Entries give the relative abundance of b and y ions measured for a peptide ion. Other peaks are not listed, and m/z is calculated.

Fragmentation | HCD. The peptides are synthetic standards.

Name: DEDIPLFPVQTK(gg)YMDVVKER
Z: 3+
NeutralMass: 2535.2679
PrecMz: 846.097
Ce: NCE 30
mz_values: [1706.889, 1510.768, 1382.710, 1281.662, 1146.606, 1039.524, 1032.551, 984.025, 927.483, 876.461, 853.948, 805.422, 755.888, 745.420, 630.393, 473.188, 432.257, 360.104, 245.077, 175.119]
intensity_values: [40, 30, 40, 40, 30, 30, 1000, 90, 310, 40, 720, 30, 30, 40, 60, 40, 30, 760, 200, 60]
ann: ["y13", "y11", "y10", "y9", "y18^2", "y8", "y16^2", "y15^2", "y14^2", "y7", "y13^2", "y12^2", "y11^2", "y6", "y5", "b4", "y3", "b3", "b2", "y1"]

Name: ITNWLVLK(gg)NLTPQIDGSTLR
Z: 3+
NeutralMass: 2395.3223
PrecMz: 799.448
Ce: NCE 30
mz_values: [1314.701, 1200.658, 1091.603, 1087.574, 1082.636, 1034.581, 986.527, 941.541, 889.474, 884.999, 835.465, 778.923, 761.415, 727.414, 648.331, 628.345, 544.291, 533.304, 515.261, 493.767, 329.182, 288.203, 215.139, 175.119]
intensity_values: [80, 60, 40, 230, 40, 30, 1000, 60, 60, 90, 120, 80, 250, 90, 240, 70, 110, 190, 160, 400, 130, 20, 100, 60]
ann: ["y12", "y11", "y18^2", "y10", "b8", "y17^2", "y9", "y16^2", "y8", "y15^2", "y14^2", "y13^2", "y7", "b6", "y6", "b5", "y10^2", "y5", "b4", "y9^2", "b3", "y2", "b2", "y1"]

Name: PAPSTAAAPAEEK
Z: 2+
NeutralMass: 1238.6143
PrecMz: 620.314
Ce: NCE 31
mz_values: [1142.569, 1071.532, 974.479, 887.447, 786.399, 715.362, 667.341, 644.325, 596.304, 573.288, 571.788, 536.269, 525.267, 476.235, 454.230, 405.198, 358.185, 353.182, 276.155, 169.097, 147.113]
intensity_values: [50, 350, 210, 210, 210, 240, 40, 180, 20, 300, 100, 1000, 20, 10, 10, 20, 10, 20, 60, 280, 40]
ann: ["y12", "y11", "y10", "y9", "y8", "y7", "b8", "y6", "b7", "y5", "y12^2", "y11^2", "b6", "y4", "b5", "y3", "y7^2", "b4", "y2", "b2", "y1"]

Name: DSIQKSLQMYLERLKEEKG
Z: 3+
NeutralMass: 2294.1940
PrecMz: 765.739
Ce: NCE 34
mz_values: [1395.730, 1264.690, 1101.626, 1046.541, 990.533, 988.542, 982.019, 926.503, 917.498, 900.479, 862.456, 859.500, 853.451, 818.940, 796.909, 772.420, 762.398, 703.398, 698.369, 659.336, 632.848, 590.314, 572.304, 462.219, 444.209, 430.253, 333.177, 316.150, 204.134, 203.066]
intensity_values: [130, 234, 247, 182, 403, 247, 532, 1000, 221, 117, 961, 117, 182, 247, 39, 117, 260, 91, 286, 169, 91, 156, 78, 234, 377, 52, 571, 312, 792, 506]
ann: ["y11", "y10", "y9", "b17^2", "y16^2", "y8", "b16^2", "y15^2", "b15^2", "b8", "y14^2", "y7", "b14^2", "y13^2", "b13^2", "b7", "y12^2", "y6", "y11^2", "b6", "y10^2", "y5", "b5", "y4", "b4", "y7^2", "y3", "b3", "y2", "b2"]